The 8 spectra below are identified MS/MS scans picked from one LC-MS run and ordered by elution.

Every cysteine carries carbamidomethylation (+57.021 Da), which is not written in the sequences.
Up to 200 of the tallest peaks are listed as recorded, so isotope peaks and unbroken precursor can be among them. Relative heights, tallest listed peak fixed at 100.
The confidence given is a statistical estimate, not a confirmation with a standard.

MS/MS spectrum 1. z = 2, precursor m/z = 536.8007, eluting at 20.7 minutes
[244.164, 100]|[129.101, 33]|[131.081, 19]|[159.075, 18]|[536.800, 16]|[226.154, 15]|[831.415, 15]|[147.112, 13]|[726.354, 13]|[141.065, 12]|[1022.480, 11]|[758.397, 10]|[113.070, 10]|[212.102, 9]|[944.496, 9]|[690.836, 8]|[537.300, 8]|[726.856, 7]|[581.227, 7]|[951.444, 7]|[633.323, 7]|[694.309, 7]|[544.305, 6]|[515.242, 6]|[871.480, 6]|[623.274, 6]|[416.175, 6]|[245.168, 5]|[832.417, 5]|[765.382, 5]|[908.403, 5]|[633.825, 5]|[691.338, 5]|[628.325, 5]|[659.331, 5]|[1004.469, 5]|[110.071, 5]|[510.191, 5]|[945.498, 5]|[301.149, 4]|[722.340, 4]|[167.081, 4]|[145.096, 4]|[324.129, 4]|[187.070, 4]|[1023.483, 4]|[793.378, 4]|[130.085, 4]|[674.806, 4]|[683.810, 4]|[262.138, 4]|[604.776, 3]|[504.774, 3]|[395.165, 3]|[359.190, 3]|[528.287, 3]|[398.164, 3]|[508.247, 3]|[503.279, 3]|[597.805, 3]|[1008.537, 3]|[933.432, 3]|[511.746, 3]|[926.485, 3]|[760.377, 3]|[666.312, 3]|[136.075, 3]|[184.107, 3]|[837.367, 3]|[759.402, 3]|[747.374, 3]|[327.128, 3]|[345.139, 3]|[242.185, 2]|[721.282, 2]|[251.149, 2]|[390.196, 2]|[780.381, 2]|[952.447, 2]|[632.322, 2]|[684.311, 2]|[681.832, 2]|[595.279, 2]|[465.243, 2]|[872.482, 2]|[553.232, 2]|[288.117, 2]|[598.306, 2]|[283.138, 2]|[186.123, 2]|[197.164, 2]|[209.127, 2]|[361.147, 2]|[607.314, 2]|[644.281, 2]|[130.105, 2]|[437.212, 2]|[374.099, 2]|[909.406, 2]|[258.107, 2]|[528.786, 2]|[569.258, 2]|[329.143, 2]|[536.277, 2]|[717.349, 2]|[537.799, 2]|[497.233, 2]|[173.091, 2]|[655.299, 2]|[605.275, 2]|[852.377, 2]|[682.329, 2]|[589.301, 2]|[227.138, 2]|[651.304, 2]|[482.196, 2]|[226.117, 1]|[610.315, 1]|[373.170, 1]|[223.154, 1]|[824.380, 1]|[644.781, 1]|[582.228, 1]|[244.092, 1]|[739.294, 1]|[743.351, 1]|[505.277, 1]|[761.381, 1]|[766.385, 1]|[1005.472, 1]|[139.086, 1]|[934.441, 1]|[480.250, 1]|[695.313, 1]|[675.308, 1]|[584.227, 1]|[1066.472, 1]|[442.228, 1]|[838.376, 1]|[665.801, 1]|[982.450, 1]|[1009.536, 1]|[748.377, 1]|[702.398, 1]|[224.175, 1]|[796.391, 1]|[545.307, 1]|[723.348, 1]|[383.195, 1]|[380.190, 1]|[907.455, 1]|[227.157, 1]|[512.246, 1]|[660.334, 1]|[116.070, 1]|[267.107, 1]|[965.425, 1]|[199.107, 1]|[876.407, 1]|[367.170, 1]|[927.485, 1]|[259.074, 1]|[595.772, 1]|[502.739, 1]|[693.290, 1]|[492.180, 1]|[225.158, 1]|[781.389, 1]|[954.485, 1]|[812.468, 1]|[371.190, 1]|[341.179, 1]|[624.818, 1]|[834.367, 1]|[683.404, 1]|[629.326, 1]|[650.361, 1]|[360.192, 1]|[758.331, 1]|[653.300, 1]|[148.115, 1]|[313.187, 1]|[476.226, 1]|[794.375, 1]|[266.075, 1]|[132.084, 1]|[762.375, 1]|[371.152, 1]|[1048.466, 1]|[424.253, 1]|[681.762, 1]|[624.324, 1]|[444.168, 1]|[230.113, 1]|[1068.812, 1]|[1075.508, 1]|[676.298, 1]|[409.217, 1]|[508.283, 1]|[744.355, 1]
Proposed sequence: KLAQELQDK (90%)
Molecular formula: C46H81N13O16
Bonds covered: 8 of 8
Source protein: 8-amino-7-oxononanoate synthase (Fjoh_0814, A5FLR6)
Location: 326-334
Explained peaks: y1-18 = 129.101, y1-17 = 130.085, y1-18 13C = 130.105, y1 = 147.112, y1 13C = 148.115, b2-18 = 224.175, b2-17 = 225.158, b2 = 242.185, y2 = 262.138, y3-17 = 373.170, y3 = 390.196, b4-17 = 424.253, y4 = 503.279, prec-17^2+ = 528.287, prec-17^2+ 13C = 528.786, prec^2+ = 536.800, prec^2+ 13C = 537.300, prec^2+ 13C2 = 537.799, y5 = 632.322, b6 = 683.404, y6-17 = 743.351, y6-17 13C = 744.355, y6 = 760.377, y6 13C = 761.381, y7 = 831.415, y7 13C = 832.417, b8 = 926.485, b8 13C = 927.485, y8 = 944.496, y8 13C = 945.498
Apparently also in the isolation window: GTADAGEHIVDGKDPK (3+), giving b2 = 159.075, b3 = 230.113, y2 = 244.164, b4 = 345.139, y3 = 359.190, b5 = 416.175, y5 = 544.305, y6 = 659.331, b8 = 739.294, y7 = 758.397, b9 = 852.377, y8 = 871.480, b10 = 951.444, y9 = 1008.537, b11 = 1066.472

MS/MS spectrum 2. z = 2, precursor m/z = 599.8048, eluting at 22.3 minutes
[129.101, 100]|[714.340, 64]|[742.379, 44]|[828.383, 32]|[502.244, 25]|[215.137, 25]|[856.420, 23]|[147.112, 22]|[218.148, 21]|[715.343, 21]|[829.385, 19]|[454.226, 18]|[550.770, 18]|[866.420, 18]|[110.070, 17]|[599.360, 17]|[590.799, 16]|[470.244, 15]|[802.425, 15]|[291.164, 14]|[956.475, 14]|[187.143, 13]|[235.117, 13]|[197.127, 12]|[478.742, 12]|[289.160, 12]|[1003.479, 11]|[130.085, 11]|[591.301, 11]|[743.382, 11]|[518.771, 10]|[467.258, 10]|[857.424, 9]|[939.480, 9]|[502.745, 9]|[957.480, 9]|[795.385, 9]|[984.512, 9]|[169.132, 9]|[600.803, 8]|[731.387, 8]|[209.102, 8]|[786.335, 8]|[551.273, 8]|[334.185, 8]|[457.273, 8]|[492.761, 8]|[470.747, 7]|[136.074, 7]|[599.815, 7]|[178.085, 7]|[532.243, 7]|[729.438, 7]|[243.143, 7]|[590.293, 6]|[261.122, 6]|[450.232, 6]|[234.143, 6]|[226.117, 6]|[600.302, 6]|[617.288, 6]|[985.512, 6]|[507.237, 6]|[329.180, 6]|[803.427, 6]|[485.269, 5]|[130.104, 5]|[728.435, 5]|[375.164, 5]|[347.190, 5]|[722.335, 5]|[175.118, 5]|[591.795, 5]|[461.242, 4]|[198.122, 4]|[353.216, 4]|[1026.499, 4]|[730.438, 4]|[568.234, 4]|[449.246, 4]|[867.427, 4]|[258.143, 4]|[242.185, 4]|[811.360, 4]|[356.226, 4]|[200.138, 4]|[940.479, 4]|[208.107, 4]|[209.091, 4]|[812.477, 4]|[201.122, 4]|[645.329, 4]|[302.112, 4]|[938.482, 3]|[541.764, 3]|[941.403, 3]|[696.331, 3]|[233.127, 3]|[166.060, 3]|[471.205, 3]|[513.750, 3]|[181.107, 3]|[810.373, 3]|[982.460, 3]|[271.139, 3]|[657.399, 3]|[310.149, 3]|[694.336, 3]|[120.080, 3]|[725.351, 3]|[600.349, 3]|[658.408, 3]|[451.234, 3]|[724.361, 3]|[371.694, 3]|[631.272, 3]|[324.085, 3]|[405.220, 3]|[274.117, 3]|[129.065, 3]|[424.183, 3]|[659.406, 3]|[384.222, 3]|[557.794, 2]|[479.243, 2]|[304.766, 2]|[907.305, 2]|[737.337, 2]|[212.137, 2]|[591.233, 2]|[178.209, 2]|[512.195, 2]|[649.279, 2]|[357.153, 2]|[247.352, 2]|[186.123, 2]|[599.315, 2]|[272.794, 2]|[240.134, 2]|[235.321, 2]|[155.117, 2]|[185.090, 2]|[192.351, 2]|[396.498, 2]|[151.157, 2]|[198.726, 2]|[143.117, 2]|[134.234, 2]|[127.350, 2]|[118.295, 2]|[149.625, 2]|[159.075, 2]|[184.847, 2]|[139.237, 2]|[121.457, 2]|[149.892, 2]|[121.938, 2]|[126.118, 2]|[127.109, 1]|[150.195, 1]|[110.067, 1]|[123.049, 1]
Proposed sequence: EIKNPYYGSK (99%)
Molecular formula: C55H83N13O17
Bonds covered: 8 of 9
Source protein: DUF3347 domain-containing protein (Fjoh_3067, A5FFC9)
Location: 150-159
Explained peaks: y1-18 = 129.101, y1-17 = 130.085, y1-18 13C = 130.104, imm Y = 136.074, y1 = 147.112, a2 = 215.137, y2 = 234.143, y3 = 291.164, b3-18 = 353.216, internal IKN = 356.226, internal NPY = 375.164, internal PYY = 424.183, y4 = 454.226, a4 = 457.273, b4-18 = 467.258, y8^2+ = 478.742, y8^2+ 13C = 479.243, b4 = 485.269, internal PYYGS = 568.234, prec-18^2+ = 590.799, prec-18^2+ 13C = 591.301, y5 = 617.288, y6-18 = 696.331, y6 = 714.340, y6 13C = 715.343, y7-18 = 810.373, y7-17 = 811.360, y7 = 828.383, y7 13C = 829.385, y8 = 956.475, y8 13C = 957.480

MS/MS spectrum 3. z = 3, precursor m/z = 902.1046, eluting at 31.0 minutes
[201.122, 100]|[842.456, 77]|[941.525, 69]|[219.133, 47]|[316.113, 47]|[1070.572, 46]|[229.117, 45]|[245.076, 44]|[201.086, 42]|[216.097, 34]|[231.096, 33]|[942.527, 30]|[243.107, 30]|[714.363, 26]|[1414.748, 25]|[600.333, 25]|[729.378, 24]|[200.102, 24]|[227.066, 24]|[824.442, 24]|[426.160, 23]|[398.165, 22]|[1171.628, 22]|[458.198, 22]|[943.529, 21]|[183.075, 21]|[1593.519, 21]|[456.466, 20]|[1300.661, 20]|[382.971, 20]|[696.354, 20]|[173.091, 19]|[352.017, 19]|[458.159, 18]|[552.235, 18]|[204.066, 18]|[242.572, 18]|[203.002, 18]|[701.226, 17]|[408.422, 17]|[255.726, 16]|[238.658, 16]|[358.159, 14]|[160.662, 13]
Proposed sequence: VKKEDELVETEITNQNTAQAEDLS (90%)
Molecular formula: C112H186N30O47
Bonds covered: 8 of 23
Source protein: Ni/Fe-hydrogenase, b-type cytochrome subunit (Fjoh_3908, A5FD06)
Location: 230-253
Explained peaks: y2-18 = 201.122, y2 = 219.133, internal AED = 316.113, internal DEL = 358.159, internal TNQN = 458.198, b5 = 600.333, b6 = 729.378, b7-18 = 824.442, b7 = 842.456, b8 = 941.525, b8 13C = 942.527, b8 13C2 = 943.529, b9 = 1070.572, b10 = 1171.628, b11 = 1300.661

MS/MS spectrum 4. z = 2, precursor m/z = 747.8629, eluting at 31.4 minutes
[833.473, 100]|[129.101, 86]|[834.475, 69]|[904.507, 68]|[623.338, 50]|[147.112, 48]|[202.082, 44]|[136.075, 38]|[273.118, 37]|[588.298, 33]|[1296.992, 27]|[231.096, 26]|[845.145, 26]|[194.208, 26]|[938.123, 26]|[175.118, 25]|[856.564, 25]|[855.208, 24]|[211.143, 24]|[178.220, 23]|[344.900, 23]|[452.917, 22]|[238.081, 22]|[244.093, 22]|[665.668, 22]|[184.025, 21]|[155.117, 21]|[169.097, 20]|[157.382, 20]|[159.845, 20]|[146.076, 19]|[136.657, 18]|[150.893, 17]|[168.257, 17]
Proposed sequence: NSAGNM(ox)APITEFVK (90%)
Molecular formula: C64H103N17O22S
Bonds covered: 6 of 13
Source protein: Transporter, hydrophobe/amphiphile efflux-1 (HAE1) family (Fjoh_4131, A5FCD3)
Location: 788-801
Explained peaks: y1-18 = 129.101, y1 = 147.112, b2 = 202.082, b3 = 273.118, internal PITEF = 588.298, y5 = 623.338, y7 = 833.473, y7 13C = 834.475, y8 = 904.507

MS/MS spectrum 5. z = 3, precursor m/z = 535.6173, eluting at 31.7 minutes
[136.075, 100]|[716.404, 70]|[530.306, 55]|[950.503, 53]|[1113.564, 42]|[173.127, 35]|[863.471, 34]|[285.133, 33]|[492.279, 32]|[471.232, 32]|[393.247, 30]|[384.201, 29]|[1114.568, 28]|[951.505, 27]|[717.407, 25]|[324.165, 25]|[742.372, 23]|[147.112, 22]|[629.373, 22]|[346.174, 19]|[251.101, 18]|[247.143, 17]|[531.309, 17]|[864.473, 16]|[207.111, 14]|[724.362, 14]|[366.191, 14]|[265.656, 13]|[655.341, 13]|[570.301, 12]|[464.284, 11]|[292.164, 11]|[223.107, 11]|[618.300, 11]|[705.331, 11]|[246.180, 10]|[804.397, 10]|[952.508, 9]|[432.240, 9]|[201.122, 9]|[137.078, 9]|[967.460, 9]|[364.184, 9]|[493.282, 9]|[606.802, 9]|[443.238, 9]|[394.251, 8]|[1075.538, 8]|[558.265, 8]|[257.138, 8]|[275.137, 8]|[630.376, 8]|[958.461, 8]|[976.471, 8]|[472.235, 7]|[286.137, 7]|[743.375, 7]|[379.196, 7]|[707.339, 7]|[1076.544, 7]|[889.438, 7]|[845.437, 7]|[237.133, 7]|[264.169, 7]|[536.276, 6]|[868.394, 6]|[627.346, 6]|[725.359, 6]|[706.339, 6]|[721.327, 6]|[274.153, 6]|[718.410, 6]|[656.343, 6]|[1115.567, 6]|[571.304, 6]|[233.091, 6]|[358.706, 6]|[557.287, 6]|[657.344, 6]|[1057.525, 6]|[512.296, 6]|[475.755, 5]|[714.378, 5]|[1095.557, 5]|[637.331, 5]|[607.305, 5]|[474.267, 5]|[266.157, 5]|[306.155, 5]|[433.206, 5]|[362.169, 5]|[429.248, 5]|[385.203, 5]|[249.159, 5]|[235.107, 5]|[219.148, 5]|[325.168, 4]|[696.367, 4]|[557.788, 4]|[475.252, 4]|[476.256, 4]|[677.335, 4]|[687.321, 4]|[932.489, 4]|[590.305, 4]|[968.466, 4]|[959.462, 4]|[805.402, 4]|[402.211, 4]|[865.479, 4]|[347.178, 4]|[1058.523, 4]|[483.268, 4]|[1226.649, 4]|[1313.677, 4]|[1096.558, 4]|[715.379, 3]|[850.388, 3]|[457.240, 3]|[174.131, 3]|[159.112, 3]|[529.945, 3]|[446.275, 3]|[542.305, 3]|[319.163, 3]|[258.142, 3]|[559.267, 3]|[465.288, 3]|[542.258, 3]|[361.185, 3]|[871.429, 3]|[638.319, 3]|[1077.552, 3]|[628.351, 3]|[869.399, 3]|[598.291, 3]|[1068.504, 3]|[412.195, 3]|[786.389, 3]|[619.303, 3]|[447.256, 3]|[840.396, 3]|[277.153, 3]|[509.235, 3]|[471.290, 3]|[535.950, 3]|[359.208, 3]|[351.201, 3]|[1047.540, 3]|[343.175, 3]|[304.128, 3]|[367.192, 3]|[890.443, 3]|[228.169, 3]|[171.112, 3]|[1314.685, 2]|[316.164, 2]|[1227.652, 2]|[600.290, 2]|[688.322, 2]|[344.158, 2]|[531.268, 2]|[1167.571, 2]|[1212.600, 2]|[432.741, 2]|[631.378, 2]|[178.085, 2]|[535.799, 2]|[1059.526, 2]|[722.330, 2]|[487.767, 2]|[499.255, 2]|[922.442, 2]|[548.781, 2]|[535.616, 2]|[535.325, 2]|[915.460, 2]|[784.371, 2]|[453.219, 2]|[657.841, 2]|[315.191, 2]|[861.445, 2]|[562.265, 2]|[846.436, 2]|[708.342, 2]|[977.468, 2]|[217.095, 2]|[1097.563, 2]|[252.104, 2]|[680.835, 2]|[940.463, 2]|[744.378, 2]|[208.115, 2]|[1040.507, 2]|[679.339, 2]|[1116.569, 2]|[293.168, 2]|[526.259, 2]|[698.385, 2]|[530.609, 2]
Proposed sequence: KYSIYSFSVHFVK (99%)
Molecular formula: C79H113N17O19
Bonds covered: 11 of 12
Source protein: Xanthine dehydrogenase, molybdenum binding subunit apoprotein (Fjoh_4200, A5FC64)
Location: 584-596
Explained peaks: imm Y = 136.075, imm Y 13C = 137.078, y1 = 147.112, internal SI-28 = 173.127, internal SI-28 13C = 174.131, internal SI = 201.122, internal SF-28 = 207.111, internal SF-28 13C = 208.115, internal SF-18 = 217.095, internal FV-28 = 219.148, internal YS-28 = 223.107, y2-18 = 228.169, internal YS-18 = 233.091, internal SF = 235.107, internal VH = 237.133, y2 = 246.180, internal FV = 247.143, internal IY-28 = 249.159, internal YS = 251.101, internal YS 13C = 252.104, internal HF-28 = 257.138, internal HF-28 13C = 258.142, a2 = 264.169, y4^2+ = 265.656, y4^2+ 13C = 266.157, b2-18 = 274.153, b2-17 = 275.137, internal IY = 277.153, internal HF = 285.133, internal HF 13C = 286.137, b2 = 292.164, b2 13C = 293.168, internal SVH-18 = 306.155, y5^2+ = 315.191, internal SVH = 324.165, internal SVH 13C = 325.168, internal YSI-18 = 346.174, internal YSI-18 13C = 347.178, a3 = 351.201, y6^2+ = 358.706, y6^2+ 13C = 359.208, b3-18 = 361.185, b3-17 = 362.169, internal YSI = 364.184, b3 = 379.196, internal VHF = 384.201, internal VHF 13C = 385.203, y3 = 393.247, y3 13C = 394.251, y7^2+ = 432.240, y7^2+ 13C = 432.741, a4 = 464.284, a4 13C = 465.288, internal FSVH = 471.232, internal FSVH 13C = 472.235, b4-18 = 474.267, b4-17 = 475.252, y8^2+ = 475.755, y8^2+ 13C = 476.256, internal VHFV = 483.268, b4 = 492.279, b4 13C = 493.282, y4-18 = 512.296, prec-17^3+ = 529.945, y4 = 530.306, y4 13C = 531.309, prec^3+ = 535.616, prec^3+ 13C = 535.950, y9^2+ = 557.287, y9^2+ 13C = 557.788, b10-17^2+ = 598.291, b10^2+ = 606.802, b10^2+ 13C = 607.305, a5 = 627.346, a5 13C = 628.351, y5 = 629.373, y5 13C = 630.376, y5 13C2 = 631.378, b5-18 = 637.331, b5-17 = 638.319, b5 = 655.341, b5 13C = 656.343, a6 = 714.378, a6 13C = 715.379, y6 = 716.404, y6 13C = 717.407, y6 13C2 = 718.410, b6-18 = 724.362, b6-18 13C = 725.359, b6 = 742.372, b6 13C = 743.375, b6 13C2 = 744.378, a7 = 861.445, y7 = 863.471, y7 13C = 864.473, y7 13C2 = 865.479, b7-18 = 871.429, b7 = 889.438, b7 13C = 890.443, y8-18 = 932.489, y8 = 950.503, y8 13C = 951.505, y8 13C2 = 952.508, b8-18 = 958.461, b8-18 13C = 959.462, b8 = 976.471, b8 13C = 977.468, a9 = 1047.540, b9-18 = 1057.525, b9-18 13C = 1058.523, b9-18 13C2 = 1059.526, b9 = 1075.538, b9 13C = 1076.544, b9 13C2 = 1077.552, y9-18 = 1095.557, y9-18 13C = 1096.558, y9-18 13C2 = 1097.563, y9 = 1113.564, y9 13C = 1114.568, y9 13C2 = 1115.567, y9 13C3 = 1116.569, b10 = 1212.600, y10 = 1226.649, y10 13C = 1227.652, y11 = 1313.677, y11 13C = 1314.685

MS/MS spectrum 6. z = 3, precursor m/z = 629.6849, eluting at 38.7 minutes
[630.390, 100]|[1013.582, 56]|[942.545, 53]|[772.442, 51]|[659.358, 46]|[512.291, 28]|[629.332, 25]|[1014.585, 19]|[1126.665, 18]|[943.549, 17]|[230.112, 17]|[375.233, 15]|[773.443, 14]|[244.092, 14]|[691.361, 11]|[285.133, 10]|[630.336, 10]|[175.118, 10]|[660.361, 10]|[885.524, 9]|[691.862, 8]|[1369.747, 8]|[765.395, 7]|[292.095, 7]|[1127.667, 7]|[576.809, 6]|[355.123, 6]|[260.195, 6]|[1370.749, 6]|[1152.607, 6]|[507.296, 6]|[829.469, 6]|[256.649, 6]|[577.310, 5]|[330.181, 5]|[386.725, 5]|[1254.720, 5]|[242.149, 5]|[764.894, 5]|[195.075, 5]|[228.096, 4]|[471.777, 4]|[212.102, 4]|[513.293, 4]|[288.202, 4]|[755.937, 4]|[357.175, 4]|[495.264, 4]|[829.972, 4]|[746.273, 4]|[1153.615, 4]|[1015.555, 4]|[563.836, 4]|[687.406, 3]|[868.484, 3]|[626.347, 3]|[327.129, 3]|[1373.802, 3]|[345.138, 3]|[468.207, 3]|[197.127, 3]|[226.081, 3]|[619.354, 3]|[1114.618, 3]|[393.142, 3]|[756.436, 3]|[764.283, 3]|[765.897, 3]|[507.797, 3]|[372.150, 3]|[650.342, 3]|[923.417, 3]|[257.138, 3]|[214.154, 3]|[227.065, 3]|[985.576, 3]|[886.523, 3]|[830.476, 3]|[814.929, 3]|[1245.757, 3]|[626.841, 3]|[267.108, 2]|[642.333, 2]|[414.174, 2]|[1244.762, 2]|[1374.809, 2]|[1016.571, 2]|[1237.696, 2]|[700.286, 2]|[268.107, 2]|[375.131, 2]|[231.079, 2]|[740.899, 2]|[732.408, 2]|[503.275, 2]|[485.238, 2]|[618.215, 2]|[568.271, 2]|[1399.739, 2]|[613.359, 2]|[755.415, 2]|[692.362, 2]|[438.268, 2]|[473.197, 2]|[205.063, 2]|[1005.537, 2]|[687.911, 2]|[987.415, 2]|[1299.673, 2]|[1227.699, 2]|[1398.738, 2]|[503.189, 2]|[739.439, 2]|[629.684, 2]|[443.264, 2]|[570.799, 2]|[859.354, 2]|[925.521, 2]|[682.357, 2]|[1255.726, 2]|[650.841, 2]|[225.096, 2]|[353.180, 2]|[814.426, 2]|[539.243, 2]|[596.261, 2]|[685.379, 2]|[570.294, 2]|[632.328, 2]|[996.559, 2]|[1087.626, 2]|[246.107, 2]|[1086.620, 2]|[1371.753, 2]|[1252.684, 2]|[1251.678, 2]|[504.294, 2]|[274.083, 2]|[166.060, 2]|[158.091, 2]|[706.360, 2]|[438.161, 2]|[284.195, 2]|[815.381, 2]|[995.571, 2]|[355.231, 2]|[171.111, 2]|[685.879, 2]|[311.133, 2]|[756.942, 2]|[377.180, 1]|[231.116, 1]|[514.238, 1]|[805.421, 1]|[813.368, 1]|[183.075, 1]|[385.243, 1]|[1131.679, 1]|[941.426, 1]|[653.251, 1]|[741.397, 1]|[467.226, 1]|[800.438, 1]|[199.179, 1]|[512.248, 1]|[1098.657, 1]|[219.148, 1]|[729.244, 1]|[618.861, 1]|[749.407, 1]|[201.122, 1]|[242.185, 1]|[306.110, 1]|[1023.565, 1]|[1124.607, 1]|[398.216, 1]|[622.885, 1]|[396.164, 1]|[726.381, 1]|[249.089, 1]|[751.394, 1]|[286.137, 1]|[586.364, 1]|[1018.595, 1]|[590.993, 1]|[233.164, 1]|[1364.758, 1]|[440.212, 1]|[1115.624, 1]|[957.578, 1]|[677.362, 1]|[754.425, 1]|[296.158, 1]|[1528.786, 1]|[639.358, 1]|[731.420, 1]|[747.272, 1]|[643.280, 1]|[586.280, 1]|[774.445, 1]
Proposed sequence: TQFHELLNRIEFVLK (90%)
Molecular formula: C88H139N23O23
Bonds covered: 11 of 14
Source protein: tRNA modification GTPase MnmE (mnmE, A5FGE0)
Location: 192-206
Explained peaks: b2-18 = 212.102, b2 = 230.112, b2 13C = 231.116, y2-18 = 242.185, y2 = 260.195, b3 = 377.180, y12^3+ = 504.294, b4 = 514.238, b9^2+ = 570.294, b9^2+ 13C = 570.799, y10^2+ = 622.885, b10^2+ = 626.841, prec^3+ = 629.684, b5 = 643.280, b11-18^2+ = 682.357, y11^2+ = 687.406, y11^2+ 13C = 687.911, b11^2+ = 691.361, b11^2+ 13C = 691.862, b11^2+ 13C2 = 692.362, y12^2+ = 755.937, y12^2+ 13C = 756.436, y12^2+ 13C2 = 756.942, b12^2+ = 764.894, b12^2+ 13C = 765.395, b12^2+ 13C2 = 765.897, b13-18^2+ = 805.421, b13^2+ = 814.426, b13^2+ 13C = 814.929, y13^2+ = 829.469, y13^2+ 13C = 829.972, y13^2+ 13C2 = 830.476, y8 = 1018.595, y9 = 1131.679, y10 = 1244.762, y10 13C = 1245.757, y11 = 1373.802, y11 13C = 1374.809, b12 = 1528.786

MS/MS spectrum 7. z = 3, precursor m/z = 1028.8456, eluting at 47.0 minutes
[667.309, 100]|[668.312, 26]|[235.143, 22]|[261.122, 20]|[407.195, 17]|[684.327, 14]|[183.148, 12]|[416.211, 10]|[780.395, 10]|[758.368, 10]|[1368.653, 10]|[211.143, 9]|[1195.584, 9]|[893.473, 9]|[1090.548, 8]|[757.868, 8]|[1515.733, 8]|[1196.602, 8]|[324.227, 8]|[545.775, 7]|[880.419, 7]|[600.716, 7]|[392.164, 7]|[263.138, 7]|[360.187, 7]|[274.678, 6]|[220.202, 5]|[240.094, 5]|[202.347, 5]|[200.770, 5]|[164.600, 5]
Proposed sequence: VYPIIANDHDTLYNFISGSALIPYMEK (90%)
Molecular formula: C143H214N32O42S
Bonds covered: 8 of 26
Source protein: Trans-aconitate 2-methyltransferase (Fjoh_3939, A5FCX3)
Location: 189-215
Explained peaks: internal PI-28 = 183.148, internal PI = 211.143, a2 = 235.143, internal YP = 261.122, b2 = 263.138, internal PII = 324.227, b3 = 360.187, internal PYM = 392.164, y3 = 407.195, y10-18^2+ = 545.775, y5 = 667.309, y5 13C = 668.312, b13^2+ = 758.368, y6 = 780.395, b15-17^2+ = 880.419, y7 = 893.473, y10-18 = 1090.548, y11 = 1195.584, b13 = 1515.733

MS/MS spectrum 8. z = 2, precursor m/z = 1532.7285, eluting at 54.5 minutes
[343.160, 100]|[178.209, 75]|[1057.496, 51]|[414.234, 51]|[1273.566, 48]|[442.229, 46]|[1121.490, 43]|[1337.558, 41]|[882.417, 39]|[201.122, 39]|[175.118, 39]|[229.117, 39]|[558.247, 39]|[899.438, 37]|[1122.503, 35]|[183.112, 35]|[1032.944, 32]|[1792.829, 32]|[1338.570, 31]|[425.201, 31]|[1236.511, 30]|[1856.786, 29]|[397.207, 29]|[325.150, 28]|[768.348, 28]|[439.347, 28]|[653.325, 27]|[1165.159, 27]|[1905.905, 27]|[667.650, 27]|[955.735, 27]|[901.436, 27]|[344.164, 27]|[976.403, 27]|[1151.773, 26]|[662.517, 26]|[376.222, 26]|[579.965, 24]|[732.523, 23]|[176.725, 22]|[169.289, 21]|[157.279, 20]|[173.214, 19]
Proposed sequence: DLNVQTDIPVIFCVLTDNNM(ox)QQSIDR (90%)
Molecular formula: C129H210N36O46S2
Bonds covered: 9 of 25
Source protein: 6,7-dimethyl-8-ribityllumazine synthase (ribH, A5FNH3)
Location: 111-136
Explained peaks: y1 = 175.118, a2 = 201.122, b2 = 229.117, b3-18 = 325.150, b3 = 343.160, b3 13C = 344.164, a4 = 414.234, b4-17 = 425.201, b4 = 442.229, b6-18 = 653.325, b7-18 = 768.348, b8-17 = 882.417, b8 = 899.438, y9-64 = 1057.496, y9 = 1121.490, y9 13C = 1122.503, y10 = 1236.511, y11-64 = 1273.566, y11 = 1337.558, y11 13C = 1338.570, y15 = 1856.786, y16-64 = 1905.905

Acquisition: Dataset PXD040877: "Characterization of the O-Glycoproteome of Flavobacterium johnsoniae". The specimen is from Flavobacterium johnsoniae UW101. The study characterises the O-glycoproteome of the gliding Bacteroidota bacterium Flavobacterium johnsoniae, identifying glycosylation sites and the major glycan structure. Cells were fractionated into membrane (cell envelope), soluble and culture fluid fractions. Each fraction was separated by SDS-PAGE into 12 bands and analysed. Sample details: strain: UW101; material: soluble fraction; extract: SDS-PAGE gel bands, trypsin digest. Proteins were proteolysed with trypsin. Acquired on Orbitrap Fusion Lumos.